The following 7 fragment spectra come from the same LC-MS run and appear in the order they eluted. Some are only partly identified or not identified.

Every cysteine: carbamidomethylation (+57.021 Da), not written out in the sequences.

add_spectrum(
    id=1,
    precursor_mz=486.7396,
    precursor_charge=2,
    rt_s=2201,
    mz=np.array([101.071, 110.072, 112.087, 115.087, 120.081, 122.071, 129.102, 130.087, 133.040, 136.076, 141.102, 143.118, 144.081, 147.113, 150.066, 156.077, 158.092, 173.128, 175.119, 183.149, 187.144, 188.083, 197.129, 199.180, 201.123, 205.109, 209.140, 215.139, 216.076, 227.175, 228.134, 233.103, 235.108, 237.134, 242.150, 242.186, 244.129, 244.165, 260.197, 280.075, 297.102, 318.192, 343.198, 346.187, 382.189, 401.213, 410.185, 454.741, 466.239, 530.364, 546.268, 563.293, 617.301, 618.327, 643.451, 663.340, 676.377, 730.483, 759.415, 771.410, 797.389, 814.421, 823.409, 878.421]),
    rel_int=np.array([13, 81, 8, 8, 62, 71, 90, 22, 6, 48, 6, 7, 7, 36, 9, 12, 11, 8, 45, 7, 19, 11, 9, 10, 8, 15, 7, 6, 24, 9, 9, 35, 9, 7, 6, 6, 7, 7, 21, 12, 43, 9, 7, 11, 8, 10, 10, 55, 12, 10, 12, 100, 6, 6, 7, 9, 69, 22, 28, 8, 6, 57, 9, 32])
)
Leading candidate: (+27.99)-HMLPSGFR
Reliability: tentative
Lower-ranked matches: none in contention
Identified fragments: y1 at 175.119, y4 at 466.239, y5 at 563.293, y6 at 676.377, b2 at 297.102, b3 at 410.185, y1-NH3 at 158.092, y5-NH3 at 546.268, a3 at 382.189, imm. H at 110.072, imm. R-NH3 at 112.087, imm. F at 120.081

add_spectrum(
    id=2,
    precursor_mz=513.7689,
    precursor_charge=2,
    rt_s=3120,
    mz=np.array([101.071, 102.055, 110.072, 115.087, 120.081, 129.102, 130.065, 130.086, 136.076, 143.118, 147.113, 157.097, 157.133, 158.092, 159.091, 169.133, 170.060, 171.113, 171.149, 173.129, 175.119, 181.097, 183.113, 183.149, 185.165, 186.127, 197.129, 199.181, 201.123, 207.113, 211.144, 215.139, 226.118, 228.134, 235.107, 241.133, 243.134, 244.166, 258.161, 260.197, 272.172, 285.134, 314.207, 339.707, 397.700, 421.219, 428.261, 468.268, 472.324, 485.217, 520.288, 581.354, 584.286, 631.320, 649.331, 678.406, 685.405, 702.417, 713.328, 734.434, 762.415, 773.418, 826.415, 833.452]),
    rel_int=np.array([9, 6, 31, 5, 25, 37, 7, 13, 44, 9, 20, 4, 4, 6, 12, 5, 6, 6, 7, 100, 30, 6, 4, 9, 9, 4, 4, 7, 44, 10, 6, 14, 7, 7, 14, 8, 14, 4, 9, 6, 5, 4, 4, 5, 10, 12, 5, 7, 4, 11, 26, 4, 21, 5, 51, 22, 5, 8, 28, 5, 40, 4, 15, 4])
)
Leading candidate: SLIEVYM(+15.99)R
Reliability: confident
Lower-ranked matches: none in contention
Identified fragments: y1 at 175.119, y3 at 485.217, y4 at 584.286, y5 at 713.328, y6 at 826.415, b2 at 201.123, b3 at 314.207, y1-NH3 at 158.092, y3-CH4SO at 421.219, y4-CH4SO at 520.288, y5-CH4SO at 649.331, y6-CH4SO at 762.415, b2-H2O at 183.113, a2 at 173.129, imm. E at 102.055, imm. Y at 136.076

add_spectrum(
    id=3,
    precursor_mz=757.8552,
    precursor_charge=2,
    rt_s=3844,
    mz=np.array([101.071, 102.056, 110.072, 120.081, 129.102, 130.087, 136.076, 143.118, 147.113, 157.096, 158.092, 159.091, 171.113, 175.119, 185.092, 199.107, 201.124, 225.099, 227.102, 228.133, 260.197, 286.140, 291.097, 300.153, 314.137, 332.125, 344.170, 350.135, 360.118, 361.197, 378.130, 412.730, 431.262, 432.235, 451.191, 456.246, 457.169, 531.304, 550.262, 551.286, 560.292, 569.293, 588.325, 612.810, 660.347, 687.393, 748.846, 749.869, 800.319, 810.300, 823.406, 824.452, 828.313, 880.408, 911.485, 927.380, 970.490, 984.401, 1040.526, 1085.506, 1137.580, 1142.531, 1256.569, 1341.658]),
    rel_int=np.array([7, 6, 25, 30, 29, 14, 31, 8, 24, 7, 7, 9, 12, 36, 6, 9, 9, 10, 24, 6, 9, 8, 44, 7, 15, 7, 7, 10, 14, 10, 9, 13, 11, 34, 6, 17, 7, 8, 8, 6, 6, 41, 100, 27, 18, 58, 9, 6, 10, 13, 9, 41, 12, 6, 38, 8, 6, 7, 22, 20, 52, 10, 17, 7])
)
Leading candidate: (+27.99)-FDSPESHVGVAWR
Reliability: fairly confident
Lower-ranked matches: none in contention
Identified fragments: y1 at 175.119, y2 at 361.197, y3 at 432.235, y4 at 531.304, y5 at 588.325, y6 at 687.393, y7 at 824.452, y7^2 at 412.730, y8 at 911.485, y8^2 at 456.246, y9 at 1040.526, y10 at 1137.580, y10^2 at 569.293, y11^2 at 612.810, b2 at 291.097, b3 at 378.130, b7 at 828.313, b8 at 927.380, b9 at 984.401, y1-NH3 at 158.092, y2-NH3 at 344.170, y10-H2O^2 at 560.292, b3-H2O at 360.118, b4-H2O at 457.169, b7-H2O at 810.300, a3 at 350.135, a7 at 800.319, precursor-H2O^2 at 748.846, internal VG-CO at 129.102, internal VA-CO at 143.118, internal VG at 157.096, internal VA at 171.113, internal SP at 185.092, internal PE-CO at 199.107, internal SH at 225.099, internal PE at 227.102, internal GVA at 228.133, internal SPE at 314.137, internal PESH at 451.191, internal PESHV at 550.262, imm. E at 102.056, imm. H at 110.072, imm. F at 120.081, imm. W at 159.091

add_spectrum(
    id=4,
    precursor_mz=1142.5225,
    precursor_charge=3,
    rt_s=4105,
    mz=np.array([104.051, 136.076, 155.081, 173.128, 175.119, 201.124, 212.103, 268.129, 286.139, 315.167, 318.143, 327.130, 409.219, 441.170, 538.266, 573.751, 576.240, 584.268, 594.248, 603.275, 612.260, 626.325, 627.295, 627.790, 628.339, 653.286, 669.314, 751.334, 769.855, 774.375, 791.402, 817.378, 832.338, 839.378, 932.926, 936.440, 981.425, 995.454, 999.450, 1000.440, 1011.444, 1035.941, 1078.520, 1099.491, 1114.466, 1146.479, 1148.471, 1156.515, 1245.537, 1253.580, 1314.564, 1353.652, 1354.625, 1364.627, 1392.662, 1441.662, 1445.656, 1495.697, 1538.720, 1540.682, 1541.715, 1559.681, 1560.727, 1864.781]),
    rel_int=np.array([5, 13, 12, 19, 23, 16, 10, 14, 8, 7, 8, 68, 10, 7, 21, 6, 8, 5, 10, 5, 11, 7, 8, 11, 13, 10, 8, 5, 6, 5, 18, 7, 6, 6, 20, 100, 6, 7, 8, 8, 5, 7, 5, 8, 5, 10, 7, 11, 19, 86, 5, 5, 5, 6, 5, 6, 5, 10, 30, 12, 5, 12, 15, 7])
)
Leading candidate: TVNPSHDTFM(+15.99)VSLNPGGDPSTPGYPSVDESFR picked at isotope +2
Reliability: fairly confident
Lower-ranked matches: none in contention
Identified fragments: y1 at 175.119, y3 at 409.219, y4 at 538.266, y5 at 653.286, y7 at 839.378, y8 at 936.440, y9 at 1099.491, y10 at 1156.515, y11 at 1253.580, y11^2 at 627.295, y12 at 1354.625, y13 at 1441.662, y14 at 1538.720, y14^2 at 769.855, y18^2 at 932.926, b2 at 201.124, b3 at 315.167, b7 at 751.334, b9 at 999.450, b10 at 1146.479, b10^2 at 573.751, b11 at 1245.537, b13 at 1445.656, y5-H2O^2 at 318.143, y12-NH3^2 at 669.314, b9-H2O at 981.425, b12-H2O at 1314.564, b14-H2O at 1541.715, a2 at 173.128, internal PG at 155.081, internal NP at 212.103, internal PST-H2O at 268.129, internal PST at 286.139, internal PGGD at 327.130, internal SHDT at 441.170, internal PSTPGY at 603.275, imm. M at 104.051, imm. Y at 136.076

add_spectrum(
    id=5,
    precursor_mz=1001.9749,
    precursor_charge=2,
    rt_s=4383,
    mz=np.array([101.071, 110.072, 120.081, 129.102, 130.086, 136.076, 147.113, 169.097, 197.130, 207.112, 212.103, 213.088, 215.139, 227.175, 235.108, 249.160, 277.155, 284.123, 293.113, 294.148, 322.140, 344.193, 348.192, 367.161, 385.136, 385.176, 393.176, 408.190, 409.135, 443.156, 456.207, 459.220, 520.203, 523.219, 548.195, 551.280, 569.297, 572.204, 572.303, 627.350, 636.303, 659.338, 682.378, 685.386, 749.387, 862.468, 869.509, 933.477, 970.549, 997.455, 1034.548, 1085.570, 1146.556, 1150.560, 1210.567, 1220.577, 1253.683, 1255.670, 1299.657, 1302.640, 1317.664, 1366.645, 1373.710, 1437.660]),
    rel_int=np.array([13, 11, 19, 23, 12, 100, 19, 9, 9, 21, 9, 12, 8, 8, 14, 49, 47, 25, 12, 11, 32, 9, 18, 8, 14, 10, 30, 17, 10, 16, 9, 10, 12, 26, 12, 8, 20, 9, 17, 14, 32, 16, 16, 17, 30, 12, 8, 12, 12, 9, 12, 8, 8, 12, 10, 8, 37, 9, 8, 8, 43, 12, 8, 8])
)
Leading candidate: QTDGYAGVNVTDLTM(+15.99)SWK picked at isotope +1
Reliability: tentative
Lower-ranked matches: none in contention
Identified fragments: y1 at 147.113, y8 at 997.455, y10 at 1210.567, y12 at 1366.645, y1-H2O at 129.102, y1-NH3 at 130.086, y13-CH4SO at 1373.710, b2-H2O at 212.103, b2-NH3 at 213.088, b4-NH3 at 385.136, b5-NH3 at 548.195, a1 at 101.071, imm. Y at 136.076

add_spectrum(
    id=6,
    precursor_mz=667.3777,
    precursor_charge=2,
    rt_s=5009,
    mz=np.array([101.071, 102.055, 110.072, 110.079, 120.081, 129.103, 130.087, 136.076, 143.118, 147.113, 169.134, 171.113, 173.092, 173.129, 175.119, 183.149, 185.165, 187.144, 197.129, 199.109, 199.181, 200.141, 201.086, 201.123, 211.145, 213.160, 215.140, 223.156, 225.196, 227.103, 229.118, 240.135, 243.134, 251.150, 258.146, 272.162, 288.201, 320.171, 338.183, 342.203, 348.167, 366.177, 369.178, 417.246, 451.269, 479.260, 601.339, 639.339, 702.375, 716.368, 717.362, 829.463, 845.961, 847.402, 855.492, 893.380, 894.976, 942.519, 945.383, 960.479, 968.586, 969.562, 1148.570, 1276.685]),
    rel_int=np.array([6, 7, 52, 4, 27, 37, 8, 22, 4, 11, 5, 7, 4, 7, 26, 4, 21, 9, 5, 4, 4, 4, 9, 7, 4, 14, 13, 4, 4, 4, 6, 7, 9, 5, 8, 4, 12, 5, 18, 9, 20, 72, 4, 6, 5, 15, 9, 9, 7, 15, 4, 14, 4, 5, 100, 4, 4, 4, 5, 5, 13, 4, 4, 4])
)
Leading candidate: (+27.99)-ISHLPLVEELR
Reliability: tentative
Lower-ranked matches: IS(+27.99)HLPLVEELR - tentative
These differ only in where the modification sits.
Identified fragments (first sequence): y1 at 175.119, y2 at 288.201, y3 at 417.246, y7 at 855.492, y8 at 968.586, b2 at 229.118, b3 at 366.177, b4 at 479.260, b3-H2O at 348.167, a2 at 201.123, a3 at 338.183, a4 at 451.269, internal LP-CO at 183.149, internal LV-CO at 185.165, internal LP at 211.145, internal LV at 213.160, internal EL-CO at 215.140, internal HL-CO at 223.156, internal EL at 243.134, internal HL at 251.150, internal LVE at 342.203, imm. E at 102.055, imm. H at 110.072

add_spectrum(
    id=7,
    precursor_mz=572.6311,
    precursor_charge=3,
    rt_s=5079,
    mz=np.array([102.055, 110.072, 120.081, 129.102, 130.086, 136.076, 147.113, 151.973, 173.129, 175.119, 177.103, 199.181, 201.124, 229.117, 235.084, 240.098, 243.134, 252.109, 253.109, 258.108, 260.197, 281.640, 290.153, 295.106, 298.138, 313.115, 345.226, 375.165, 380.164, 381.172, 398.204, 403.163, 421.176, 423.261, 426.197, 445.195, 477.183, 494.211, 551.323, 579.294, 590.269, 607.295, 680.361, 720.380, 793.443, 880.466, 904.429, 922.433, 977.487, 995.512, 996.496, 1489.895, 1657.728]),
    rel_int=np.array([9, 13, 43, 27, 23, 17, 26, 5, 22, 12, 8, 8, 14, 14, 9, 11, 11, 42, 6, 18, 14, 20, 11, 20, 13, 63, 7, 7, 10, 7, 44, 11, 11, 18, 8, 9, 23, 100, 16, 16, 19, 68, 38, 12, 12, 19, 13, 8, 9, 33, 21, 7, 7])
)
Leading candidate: NHQNLLDSLEQYIK picked at isotope +1
Reliability: confident
Lower-ranked matches: none in contention
Identified fragments: y1 at 147.113, y2 at 260.197, y3 at 423.261, y4 at 551.323, y5 at 680.361, y6 at 793.443, y7 at 880.466, y8 at 995.512, b2 at 252.109, b3 at 380.164, b4 at 494.211, b5 at 607.295, b6 at 720.380, b8 at 922.433, y1-H2O at 129.102, y1-NH3 at 130.086, y8-H2O at 977.487, b2-NH3 at 235.084, b4-NH3 at 477.183, b5-NH3 at 590.269, b8-H2O at 904.429, internal SL-CO at 173.129, internal SL at 201.124, internal LD at 229.117, internal EQ-H2O at 240.098, internal LE at 243.134, internal EQ at 258.108, internal DSLE at 445.195, imm. E at 102.055, imm. H at 110.072, imm. Y at 136.076

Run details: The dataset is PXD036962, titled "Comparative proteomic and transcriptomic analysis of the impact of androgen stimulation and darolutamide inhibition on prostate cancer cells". Source species: Homo sapiens. Androgen-sensitive VCaP prostate cancer cells were stimulated with the synthetic androgen R1881 and treated with the AR antagonist darolutamide, and profiled by label-free proteomics at two time points. The study compares protein responses with transcript responses to androgen stimulation and AR inhibition. Sample conditions: strain: VCaP; material: prostate cancer cell line. The digestion used trypsin. Data were collected with HCD fragmentation on Q Exactive Plus.